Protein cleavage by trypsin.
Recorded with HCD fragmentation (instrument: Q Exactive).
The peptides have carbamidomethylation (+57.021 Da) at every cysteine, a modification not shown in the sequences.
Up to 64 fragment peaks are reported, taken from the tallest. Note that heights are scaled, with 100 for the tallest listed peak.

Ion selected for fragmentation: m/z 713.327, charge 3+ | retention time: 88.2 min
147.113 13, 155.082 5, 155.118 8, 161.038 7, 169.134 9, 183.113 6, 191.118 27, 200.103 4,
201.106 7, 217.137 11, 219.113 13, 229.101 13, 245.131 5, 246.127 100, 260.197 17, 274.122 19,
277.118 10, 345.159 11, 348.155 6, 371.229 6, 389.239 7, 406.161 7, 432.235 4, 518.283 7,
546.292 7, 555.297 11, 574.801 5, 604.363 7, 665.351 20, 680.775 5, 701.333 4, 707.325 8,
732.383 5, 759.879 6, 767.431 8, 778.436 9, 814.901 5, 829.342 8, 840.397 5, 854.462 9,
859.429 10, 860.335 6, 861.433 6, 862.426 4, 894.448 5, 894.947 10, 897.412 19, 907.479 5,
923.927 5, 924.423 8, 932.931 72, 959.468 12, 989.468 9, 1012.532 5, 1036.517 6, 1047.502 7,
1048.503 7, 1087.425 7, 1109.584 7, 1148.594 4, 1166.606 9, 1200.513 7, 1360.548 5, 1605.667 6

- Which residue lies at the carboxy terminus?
  Lysine, symbol K.

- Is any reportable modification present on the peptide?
  No modifications to list.

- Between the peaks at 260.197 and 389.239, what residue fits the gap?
  They sit 129.042 apart, and that matches glutamate (E) (residue mass 129.043).

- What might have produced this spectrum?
  1) CLANNREEDEEIFEELK (prob. 99%)

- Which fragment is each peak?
  147.113 y1+
246.127 a2+
260.197 y2+
274.122 b2+
277.118 internal FE
345.159 b3+
371.229 y3-H2O+
389.239 y3+
406.161 internal FEE
518.283 y4+
665.351 y5+
680.775 b11++
707.325 prec-H2O+++
778.436 y6+
840.397 y13++
897.412 y14++
907.479 y7+
923.927 y15-H2O++
924.423 y15-NH3++
932.931 y15++
989.468 y16++
1036.517 y8+
1360.548 b11+
Likely also present: AFEAAQVQDKWEQTAWAR, charge 3, m/z 712.35; its peaks: b2+ 219.113, b3+ 348.155, y3+ 432.235, y6+ 732.383, y8+ 1047.502